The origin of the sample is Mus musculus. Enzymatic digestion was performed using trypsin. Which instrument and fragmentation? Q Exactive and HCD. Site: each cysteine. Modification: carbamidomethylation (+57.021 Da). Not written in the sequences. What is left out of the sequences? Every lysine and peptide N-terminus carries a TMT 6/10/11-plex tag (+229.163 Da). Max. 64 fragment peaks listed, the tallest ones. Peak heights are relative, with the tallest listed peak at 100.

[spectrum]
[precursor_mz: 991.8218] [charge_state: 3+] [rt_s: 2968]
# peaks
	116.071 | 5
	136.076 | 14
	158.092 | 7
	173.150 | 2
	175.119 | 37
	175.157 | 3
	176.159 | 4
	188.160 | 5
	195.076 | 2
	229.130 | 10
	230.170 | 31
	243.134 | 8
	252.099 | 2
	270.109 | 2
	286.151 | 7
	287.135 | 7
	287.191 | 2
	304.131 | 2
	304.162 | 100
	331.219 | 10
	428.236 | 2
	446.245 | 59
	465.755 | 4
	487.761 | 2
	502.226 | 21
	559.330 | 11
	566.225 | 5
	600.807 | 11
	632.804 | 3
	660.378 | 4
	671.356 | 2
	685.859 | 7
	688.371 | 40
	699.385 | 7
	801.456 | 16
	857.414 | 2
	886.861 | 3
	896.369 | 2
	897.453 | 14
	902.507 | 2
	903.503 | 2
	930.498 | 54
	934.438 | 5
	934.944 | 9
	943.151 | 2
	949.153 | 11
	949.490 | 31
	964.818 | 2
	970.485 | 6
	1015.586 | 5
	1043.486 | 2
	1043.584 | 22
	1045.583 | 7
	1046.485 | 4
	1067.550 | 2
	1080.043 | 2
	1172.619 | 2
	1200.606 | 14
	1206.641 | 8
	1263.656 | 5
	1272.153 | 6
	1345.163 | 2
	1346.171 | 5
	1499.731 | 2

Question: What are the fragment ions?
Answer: y1 175.119; y2 304.162; y4 566.225; y8²⁺ 632.804; b1 331.219; b2 446.245; b3 559.330; b4 688.371; b5 801.456; b6 930.498; b7 1043.584; b8 1206.641; y1-NH3 158.092; y2-H2O 286.151; y2-NH3 287.135; y4-CH4SO 502.226; y8-CH4SO 1200.606; y8-CH4SO²⁺ 600.807; b2-H2O 428.236; a4 660.378; a6 902.507; a7 1015.586; precursor-CH4SO³⁺ 970.485; IE internal 243.134; PEKD internal 699.385; Y immonium 136.076; tag ion 230.170; a6 isotope 903.503

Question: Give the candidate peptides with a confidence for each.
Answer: TDIELEIYGM[Oxidation]EGIPEKDM[Oxidation]DER (99%)

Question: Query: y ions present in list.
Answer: y1, y2, y4 and y8.